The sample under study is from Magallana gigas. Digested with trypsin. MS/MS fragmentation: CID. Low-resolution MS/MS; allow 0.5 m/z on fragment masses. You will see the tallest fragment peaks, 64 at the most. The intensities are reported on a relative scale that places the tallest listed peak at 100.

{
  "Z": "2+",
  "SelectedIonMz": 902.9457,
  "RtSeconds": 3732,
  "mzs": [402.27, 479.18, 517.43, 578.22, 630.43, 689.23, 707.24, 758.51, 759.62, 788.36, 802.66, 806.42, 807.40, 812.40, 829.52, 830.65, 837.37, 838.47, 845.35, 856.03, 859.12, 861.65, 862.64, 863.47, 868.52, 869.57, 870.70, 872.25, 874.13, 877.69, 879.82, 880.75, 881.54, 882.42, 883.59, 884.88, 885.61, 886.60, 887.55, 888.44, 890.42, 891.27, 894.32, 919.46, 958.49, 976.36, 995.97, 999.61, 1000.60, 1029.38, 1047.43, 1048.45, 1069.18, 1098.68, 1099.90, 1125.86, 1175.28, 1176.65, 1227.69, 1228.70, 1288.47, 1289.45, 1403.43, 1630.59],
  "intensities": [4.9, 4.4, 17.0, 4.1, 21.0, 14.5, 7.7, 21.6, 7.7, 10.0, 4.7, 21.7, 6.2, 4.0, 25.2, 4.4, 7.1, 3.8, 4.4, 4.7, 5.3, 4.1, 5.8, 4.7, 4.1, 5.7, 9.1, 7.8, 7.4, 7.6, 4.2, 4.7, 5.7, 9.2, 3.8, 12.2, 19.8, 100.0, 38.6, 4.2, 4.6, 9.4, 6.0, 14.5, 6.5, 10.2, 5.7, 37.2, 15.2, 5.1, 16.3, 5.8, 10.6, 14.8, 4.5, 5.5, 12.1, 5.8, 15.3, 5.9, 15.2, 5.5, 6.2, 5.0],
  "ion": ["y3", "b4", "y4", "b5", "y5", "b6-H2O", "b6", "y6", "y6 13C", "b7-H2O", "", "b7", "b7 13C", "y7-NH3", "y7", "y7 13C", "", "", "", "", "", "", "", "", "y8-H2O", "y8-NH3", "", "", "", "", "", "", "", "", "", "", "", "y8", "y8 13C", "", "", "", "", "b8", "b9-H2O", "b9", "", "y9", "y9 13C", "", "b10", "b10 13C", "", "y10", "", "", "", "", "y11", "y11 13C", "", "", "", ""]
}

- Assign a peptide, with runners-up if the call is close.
    SM(+15.99)EDVEVIGAQIDNLR, probability 90%

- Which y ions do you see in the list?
  y3, y4, y5, y6, y7, y8, y9, y10 and y11.

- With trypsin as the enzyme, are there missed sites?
  No.

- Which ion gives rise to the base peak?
  At m/z 886.60: y8, corresponding to the last 8 residues (GAQIDNLR), charge 1+.